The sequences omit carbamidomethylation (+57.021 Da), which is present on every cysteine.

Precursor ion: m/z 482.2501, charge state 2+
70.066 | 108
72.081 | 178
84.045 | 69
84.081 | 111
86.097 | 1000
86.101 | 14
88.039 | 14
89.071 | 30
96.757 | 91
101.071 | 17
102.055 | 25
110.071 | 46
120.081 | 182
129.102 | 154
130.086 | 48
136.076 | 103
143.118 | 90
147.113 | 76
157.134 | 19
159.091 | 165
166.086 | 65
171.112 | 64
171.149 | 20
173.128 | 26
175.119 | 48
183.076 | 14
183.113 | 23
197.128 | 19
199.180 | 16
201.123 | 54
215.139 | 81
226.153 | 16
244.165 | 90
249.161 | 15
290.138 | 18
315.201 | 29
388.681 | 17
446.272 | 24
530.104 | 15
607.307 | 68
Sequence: LGWYEAPK
Certainty: 0.98
Formula: C47H66N10O12 | Error: -0.5 ppm | Share of listed intensity explained: 68% | Backbone bonds with an ion: 5 of 7 | Protein match: Aminotransferase class I/classII large domain-containing protein (TRIADDRAFT_53439, B3RP84) | Residues the ladder does not order: L1-G2, Y4-E5
Annotated peaks:
- 70.066: imm(P)
- 84.045: imm(E-H2O)
- 84.081: imm(K-NH3)
- 86.097: imm(L/I)
- 102.055: imm(E)
- 129.102: y(1)-H2O+
- 130.086: y(1)-NH3+
- 136.076: imm(Y)
- 143.118: a(2)+
- 147.113: y(1)+
- 159.091: imm(W)
- 171.112: b(2)+
- 226.153: y(2)-H2O+
- 244.165: y(2)+
- 315.201: y(3)+
- 388.681: y(6)-NH3++
- 607.307: y(5)+

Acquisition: Derived from Trichoplax sp. H2. Sample conditions: material: whole animals. Digestion: trypsin. MS2 spectra: HCD, acquired on Q Exactive.